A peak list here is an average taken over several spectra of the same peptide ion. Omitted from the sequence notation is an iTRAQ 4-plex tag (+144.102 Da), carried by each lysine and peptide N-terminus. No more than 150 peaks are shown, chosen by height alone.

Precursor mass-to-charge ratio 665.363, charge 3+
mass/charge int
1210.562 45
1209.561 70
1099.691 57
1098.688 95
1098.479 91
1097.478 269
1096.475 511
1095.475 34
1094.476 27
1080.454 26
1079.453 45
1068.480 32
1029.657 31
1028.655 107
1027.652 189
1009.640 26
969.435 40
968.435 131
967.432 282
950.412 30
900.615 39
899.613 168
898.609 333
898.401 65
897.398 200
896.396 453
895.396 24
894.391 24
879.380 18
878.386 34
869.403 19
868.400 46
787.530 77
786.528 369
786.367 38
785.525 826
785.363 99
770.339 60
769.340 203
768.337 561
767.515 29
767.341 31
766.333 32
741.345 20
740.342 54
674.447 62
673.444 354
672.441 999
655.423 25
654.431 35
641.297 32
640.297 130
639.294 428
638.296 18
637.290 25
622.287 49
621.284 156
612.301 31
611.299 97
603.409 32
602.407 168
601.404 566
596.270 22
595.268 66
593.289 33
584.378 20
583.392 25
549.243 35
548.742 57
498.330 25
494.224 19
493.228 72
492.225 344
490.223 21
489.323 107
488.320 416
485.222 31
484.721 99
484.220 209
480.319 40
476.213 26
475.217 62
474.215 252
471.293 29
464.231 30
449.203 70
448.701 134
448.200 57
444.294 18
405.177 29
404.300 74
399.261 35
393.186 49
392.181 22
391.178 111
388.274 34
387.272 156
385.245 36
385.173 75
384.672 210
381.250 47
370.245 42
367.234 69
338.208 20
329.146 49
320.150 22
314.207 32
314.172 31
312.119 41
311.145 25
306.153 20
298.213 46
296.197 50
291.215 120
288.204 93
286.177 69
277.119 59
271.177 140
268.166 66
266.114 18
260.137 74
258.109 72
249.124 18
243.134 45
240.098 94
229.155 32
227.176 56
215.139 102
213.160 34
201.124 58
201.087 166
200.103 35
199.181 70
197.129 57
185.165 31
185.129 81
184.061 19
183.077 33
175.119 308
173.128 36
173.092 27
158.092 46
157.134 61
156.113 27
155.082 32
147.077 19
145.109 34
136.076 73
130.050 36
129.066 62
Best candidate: DMTFEQAEILALTVLR
Conf.: 99%
Mods: only the fixed ones; Bonds covered: 15 of 15; Residues the ladder does not order: none
Peak labels:
m/z 672.44: y(6)
m/z 785.53: y(7)
m/z 601.40: y(5)
m/z 768.34: b(5)
m/z 1096.48: b(8)
m/z 896.40: b(6)
m/z 639.29: b(4)
m/z 488.32: y(4)
m/z 786.53: y(7) isotope
m/z 673.44: y(6) isotope
m/z 492.23: b(3)
m/z 898.61: y(8)
m/z 175.12: y(1)
m/z 967.43: b(7)
m/z 1097.48: b(8) isotope
m/z 474.22: b(3)-H2O
m/z 769.34: b(5) isotope
m/z 897.40: b(6) isotope
m/z 1027.65: y(9)
m/z 899.61: y(8) isotope
m/z 602.41: y(5) isotope
m/z 201.09: internal AE
m/z 621.28: b(4)-H2O
m/z 387.27: y(3)
m/z 271.18: y(2)-NH3
m/z 968.44: b(7) isotope
m/z 640.30: b(4) isotope
m/z 391.18: b(2)
m/z 489.32: y(4) isotope
m/z 1028.66: y(9) isotope
m/z 215.14: internal LT
m/z 611.30: a(4)
m/z 1098.69: y(10)
m/z 240.10: internal EQ-H2O
m/z 288.20: y(2)
m/z 1098.48: b(8) 2nd isotope
m/z 185.13: internal LA
m/z 787.53: y(7) 2nd isotope
m/z 260.14: b(1)
m/z 493.23: b(3) isotope
m/z 258.11: internal EQ
m/z 1209.56: b(9)
m/z 199.18: internal IL-CO
m/z 286.18: internal ALT
m/z 268.17: internal ALT-H2O
m/z 898.40: b(6) 2nd isotope
m/z 674.45: y(6) 2nd isotope
m/z 475.22: b(3)-H2O isotope
m/z 157.13: internal LA-CO
m/z 770.34: b(5) 2nd isotope
m/z 277.12: internal FE
m/z 201.12: internal TV
m/z 1099.69: y(10) isotope
m/z 197.13: internal LT-H2O
m/z 227.18: internal IL
m/z 740.34: a(5)
m/z 296.20: internal LTV-H2O
m/z 329.15: internal EQA
m/z 622.29: b(4)-H2O isotope
m/z 298.21: internal ILA
m/z 868.40: a(6)
m/z 158.09: y(1)-NH3
m/z 243.13: internal EI
m/z 1210.56: b(9) isotope
m/z 1079.45: b(8)-NH3
m/z 370.25: y(3)-NH3
m/z 969.44: b(7) 2nd isotope
m/z 900.62: y(8) 2nd isotope
m/z 385.25: internal ALTV
m/z 173.13: internal TV-CO
m/z 200.10: internal QA
m/z 654.43: y(6)-H2O
m/z 399.26: internal LALT
m/z 388.27: y(3) isotope
m/z 145.11: tag ion
m/z 213.16: internal VL
m/z 878.39: b(6)-H2O
m/z 183.08: internal AE-H2O
m/z 1068.48: a(8)
m/z 314.21: internal LTV
m/z 603.41: y(5) 2nd isotope
m/z 641.30: b(4) 2nd isotope
m/z 185.17: internal VL-CO
m/z 1029.66: y(9) 2nd isotope
m/z 612.30: a(4) isotope
m/z 314.17: internal AEI
m/z 464.23: a(3)
m/z 950.41: b(7)-NH3
m/z 767.52: y(7)-H2O
m/z 405.18: internal FEQ
m/z 471.29: y(4)-NH3
m/z 173.09: internal AE-CO
m/z 476.21: internal FEQA
m/z 1009.64: y(9)-H2O
m/z 1080.45: b(8)-NH3 isotope
m/z 583.39: y(5)-H2O
m/z 655.42: y(6)-H2O isotope
m/z 392.18: b(2) isotope
m/z 741.35: a(5) isotope
m/z 584.38: y(5)-NH3
m/z 869.40: a(6) isotope
m/z 494.22: b(3) 2nd isotope
m/z 879.38: b(6)-H2O isotope
m/z 249.12: internal TF

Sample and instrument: Biological source: Plasmodium falciparum. Fragmentation | HCD.